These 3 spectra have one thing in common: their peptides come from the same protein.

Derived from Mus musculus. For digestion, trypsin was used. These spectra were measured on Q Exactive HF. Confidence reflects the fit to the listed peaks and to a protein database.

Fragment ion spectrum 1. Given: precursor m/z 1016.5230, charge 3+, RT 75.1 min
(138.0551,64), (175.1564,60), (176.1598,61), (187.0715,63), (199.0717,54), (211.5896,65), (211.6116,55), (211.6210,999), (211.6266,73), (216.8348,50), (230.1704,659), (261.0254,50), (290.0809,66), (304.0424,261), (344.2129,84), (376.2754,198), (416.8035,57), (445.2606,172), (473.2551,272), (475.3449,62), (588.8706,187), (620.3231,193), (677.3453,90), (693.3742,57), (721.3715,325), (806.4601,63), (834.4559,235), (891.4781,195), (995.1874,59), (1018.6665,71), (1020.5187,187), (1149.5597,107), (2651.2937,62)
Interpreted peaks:
187.0715,int GE
230.1704,intact tag
290.0809,int EC[+57.0215]
344.2129,b1
376.2754,y1
416.8035,y3^2
445.2606,a2
473.2551,b2
475.3449,y2
620.3231,b3
693.3742,a4
721.3715,b4
806.4601,a5
834.4559,b5
891.4781,b6
995.1874,precursor-CH4SO^3
1018.6665,y5
1020.5187,b7
1149.5597,b8
Peptide: [+229.1629]-NEFTLGEEC[+57.0215]ELETM[+15.9949]TGEK[+229.1629]VK[+229.1629]
Est. probability: 99%

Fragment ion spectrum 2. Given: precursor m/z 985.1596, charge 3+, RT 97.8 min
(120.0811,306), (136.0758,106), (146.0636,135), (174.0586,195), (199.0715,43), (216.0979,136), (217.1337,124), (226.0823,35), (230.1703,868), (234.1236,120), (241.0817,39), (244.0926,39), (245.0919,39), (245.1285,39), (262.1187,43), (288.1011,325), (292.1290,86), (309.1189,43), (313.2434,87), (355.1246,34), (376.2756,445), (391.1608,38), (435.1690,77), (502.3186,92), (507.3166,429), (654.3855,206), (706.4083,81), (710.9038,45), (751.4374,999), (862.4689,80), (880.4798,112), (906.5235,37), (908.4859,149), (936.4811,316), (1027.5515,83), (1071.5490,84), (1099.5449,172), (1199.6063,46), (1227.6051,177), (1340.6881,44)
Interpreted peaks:
120.0811,imm. F
136.0758,imm. Y
146.0636,a1
174.0586,b1
216.0979,int QS
217.1337,int PF-CO
226.0823,int EN-H2O
230.1703,intact tag
234.1236,int NF-CO
244.0926,int EN
245.1285,int PF
262.1187,int NF
288.1011,b2
292.1290,int YQ
376.2756,y1
391.1608,int ENF
435.1690,b3
502.3186,int SGK[+229.1629]
507.3166,y2
654.3855,y3
706.4083,int GK[+229.1629]YQ
751.4374,y4
862.4689,y5-H2O
880.4798,y5
908.4859,a6
936.4811,b6
1027.5515,y6
1071.5490,a7
1099.5449,b7
1199.6063,a8
1227.6051,b8
1340.6881,b9
Peptide: [+42.0106]-MNFSGK[+229.1629]YQLQSQENFEPFMK[+229.1629]
Est. probability: 99%

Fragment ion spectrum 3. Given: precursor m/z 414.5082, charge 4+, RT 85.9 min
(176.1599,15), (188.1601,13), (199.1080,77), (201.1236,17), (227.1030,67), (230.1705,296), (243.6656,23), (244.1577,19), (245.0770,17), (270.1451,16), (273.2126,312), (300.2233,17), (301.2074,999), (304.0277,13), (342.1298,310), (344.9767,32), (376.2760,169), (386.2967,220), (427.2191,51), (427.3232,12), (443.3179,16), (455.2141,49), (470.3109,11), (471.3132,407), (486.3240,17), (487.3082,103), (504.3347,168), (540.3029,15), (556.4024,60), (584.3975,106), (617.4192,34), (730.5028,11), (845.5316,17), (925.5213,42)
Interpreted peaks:
199.1080,int PE-CO
227.1030,int PE
230.1705,intact tag
244.1577,y2-NH3^2
245.0770,int ED
273.2126,a1
301.2074,b1
342.1298,int PED
376.2760,y1
386.2967,a2
443.3179,a3
455.2141,int LPED
471.3132,b3
486.3240,y2-H2O
487.3082,y2-NH3
504.3347,y2
556.4024,a4
584.3975,b4
617.4192,y3
730.5028,y4
845.5316,y5
925.5213,b7
Peptide: [+229.1629]-AIGLPEDLIQK[+229.1629]
Est. probability: 99%

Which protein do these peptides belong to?
Fatty acid-binding protein, liver (Fabp1, P12710).

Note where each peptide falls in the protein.
MNFSGKYQLQSQENFEPFMK (1-20), AIGLPEDLIQK (21-31), NEFTLGEECELETMTGEKVK (61-80).

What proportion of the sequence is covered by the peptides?
Covered: 51 of 127 residues = 40%.